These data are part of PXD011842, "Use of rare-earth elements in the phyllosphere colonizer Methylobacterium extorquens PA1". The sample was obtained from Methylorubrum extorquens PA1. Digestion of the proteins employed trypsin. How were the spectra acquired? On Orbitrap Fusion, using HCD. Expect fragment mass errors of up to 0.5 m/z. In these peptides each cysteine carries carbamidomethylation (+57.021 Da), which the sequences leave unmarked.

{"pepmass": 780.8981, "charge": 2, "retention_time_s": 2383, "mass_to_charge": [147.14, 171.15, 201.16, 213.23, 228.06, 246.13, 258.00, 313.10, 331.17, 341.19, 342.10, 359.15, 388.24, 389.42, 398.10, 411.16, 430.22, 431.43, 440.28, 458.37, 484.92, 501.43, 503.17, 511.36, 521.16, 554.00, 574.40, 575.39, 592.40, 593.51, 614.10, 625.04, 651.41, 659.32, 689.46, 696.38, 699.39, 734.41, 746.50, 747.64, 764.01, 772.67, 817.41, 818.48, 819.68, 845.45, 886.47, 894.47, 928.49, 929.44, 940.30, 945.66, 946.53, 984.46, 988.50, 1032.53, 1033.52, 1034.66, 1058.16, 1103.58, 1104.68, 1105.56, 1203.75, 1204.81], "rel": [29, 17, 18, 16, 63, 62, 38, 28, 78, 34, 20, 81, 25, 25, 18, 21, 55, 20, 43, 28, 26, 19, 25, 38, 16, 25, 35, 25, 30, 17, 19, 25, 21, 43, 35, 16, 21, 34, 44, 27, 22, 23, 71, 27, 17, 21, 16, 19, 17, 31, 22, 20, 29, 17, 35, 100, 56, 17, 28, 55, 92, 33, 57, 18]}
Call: TSGLVASQAGDADGAIK (0.99)
Modifications: none; Monoisotopic mass: 1559.7791 Da; Precursor mass error: +1.6 ppm; Bonds covered: 12 of 16
Peaks accounted for:
1032.53 y11
359.15 b4
331.17 y3
817.41 y9
228.06 b3-H2O
246.13 b3
1033.52 y11 13C
1103.58 y12
746.50 y8
440.28 b5-H2O
511.36 b6-H2O
574.40 y6
689.46 y7
341.19 b4-H2O
147.14 y1
458.37 b5
818.48 y9 13C
747.64 y8 13C
388.24 y4
503.17 y5
501.43 a6
928.49 y10-NH3
171.15 b2-H2O